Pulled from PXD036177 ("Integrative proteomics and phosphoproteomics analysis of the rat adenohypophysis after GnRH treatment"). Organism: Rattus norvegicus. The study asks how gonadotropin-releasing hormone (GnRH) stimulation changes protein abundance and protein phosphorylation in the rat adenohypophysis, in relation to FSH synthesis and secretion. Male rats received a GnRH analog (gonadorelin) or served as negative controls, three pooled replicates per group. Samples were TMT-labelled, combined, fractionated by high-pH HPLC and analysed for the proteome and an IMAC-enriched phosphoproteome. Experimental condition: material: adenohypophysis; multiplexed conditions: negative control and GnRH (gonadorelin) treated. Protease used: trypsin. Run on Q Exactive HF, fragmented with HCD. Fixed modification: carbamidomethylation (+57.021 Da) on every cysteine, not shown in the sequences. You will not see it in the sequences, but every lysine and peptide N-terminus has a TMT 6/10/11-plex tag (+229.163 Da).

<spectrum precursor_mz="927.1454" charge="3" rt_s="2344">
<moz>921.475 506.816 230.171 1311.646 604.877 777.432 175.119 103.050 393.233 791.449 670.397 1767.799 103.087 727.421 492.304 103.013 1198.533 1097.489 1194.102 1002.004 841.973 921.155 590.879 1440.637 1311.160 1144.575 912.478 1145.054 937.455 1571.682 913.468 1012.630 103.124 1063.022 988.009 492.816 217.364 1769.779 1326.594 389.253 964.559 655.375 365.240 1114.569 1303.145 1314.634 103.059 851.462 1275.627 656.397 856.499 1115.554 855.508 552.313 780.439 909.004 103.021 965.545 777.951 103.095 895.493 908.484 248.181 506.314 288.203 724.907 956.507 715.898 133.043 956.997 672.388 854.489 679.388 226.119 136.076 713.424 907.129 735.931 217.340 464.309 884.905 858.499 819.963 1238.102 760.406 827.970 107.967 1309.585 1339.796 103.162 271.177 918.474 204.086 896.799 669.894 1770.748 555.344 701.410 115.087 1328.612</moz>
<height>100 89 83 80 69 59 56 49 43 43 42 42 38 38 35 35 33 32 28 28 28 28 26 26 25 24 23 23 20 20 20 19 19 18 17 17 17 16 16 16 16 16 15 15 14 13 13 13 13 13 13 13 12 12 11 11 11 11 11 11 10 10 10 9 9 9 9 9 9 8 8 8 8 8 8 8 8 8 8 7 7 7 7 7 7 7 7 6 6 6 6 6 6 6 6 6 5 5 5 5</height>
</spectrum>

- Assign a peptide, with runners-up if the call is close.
  YVYKPVMNQTCCPQYTIR, 99%

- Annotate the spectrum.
  133.043 = C(cam) immonium, 136.076 = Y immonium, 175.119 = y1, 226.119 = int(PQ), 230.171 = tag ion, 271.177 = y2-NH3, 288.203 = y2, 365.240 = a1, 389.253 = y3, 393.233 = b1, 464.309 = a2, 492.304 = b2, 506.816 = b4^2, 552.313 = y4, 555.344 = b5^2, 604.877 = b6^2, 655.375 = b3, 670.397 = b7^2, 727.421 = b8^2, 760.406 = y6-NH3, 777.432 = y6, 791.449 = b9^2, 841.973 = b10^2, 913.468 = b11-NH3^2, 921.475 = prec-NH3^3, 937.455 = y7, 1002.004 = b12^2, 1012.630 = b4, 1063.022 = y15^2, 1097.489 = y8, 1114.569 = b14^2, 1144.575 = y16^2, 1194.102 = y17^2, 1198.533 = y9, 1238.102 = b16-NH3^2, 1303.145 = b17^2, 1309.585 = y10-NH3, 1326.594 = y10, 1339.796 = b7, 1440.637 = y11, 1571.682 = y12, 1767.799 = y14

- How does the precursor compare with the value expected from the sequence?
  Taking 927.1427 as the calculated m/z, the error equals +3.0 ppm.

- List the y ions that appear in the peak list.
  y1, y2, y3, y4, y6, y7, y8, y9, y10, y11, y12, y14, y15, y16 and y17.

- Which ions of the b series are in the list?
  b1, b2, b3, b4, b5, b6, b7, b8, b9, b10, b12, b14 and b17.